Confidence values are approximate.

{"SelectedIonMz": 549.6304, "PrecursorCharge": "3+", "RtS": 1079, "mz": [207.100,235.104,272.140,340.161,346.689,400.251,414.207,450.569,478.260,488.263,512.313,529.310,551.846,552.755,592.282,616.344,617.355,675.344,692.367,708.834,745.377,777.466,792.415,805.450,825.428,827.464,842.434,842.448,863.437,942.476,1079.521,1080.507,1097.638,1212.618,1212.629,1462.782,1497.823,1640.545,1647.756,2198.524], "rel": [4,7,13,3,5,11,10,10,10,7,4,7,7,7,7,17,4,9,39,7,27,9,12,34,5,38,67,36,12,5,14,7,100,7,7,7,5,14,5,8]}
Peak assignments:
529.310 → y4
616.344 → y5
745.377 → y6
842.434 → y7
478.260 → y8²⁺
1212.618 → y10
675.344 → y11²⁺
450.569 → y11³⁺
1462.782 → y12
488.263 → y12³⁺
692.367 → b6
346.689 → b6²⁺
805.450 → b7
825.428 → y7-NH3
777.466 → a7
617.355 → y5 M+1
Shortlist:
- IAIHQEIPESEKPR, confident
Modified residues: none
Precursor mass error: -5.7 ppm
Explained intensity: 43%
Backbone bonds with an ion: 8 of 13
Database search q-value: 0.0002
Precursor neutral mass: 1645.869 Da
Residues whose order the peaks leave open: I1-A2, Q5-E6, E11-R14

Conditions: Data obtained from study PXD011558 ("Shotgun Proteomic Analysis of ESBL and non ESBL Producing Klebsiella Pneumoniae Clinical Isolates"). Sample organism: Klebsiella pneumoniae subsp. pneumoniae KP5-1. Peptides were produced with trypsin as the protease. Instrument: TripleTOF 5600.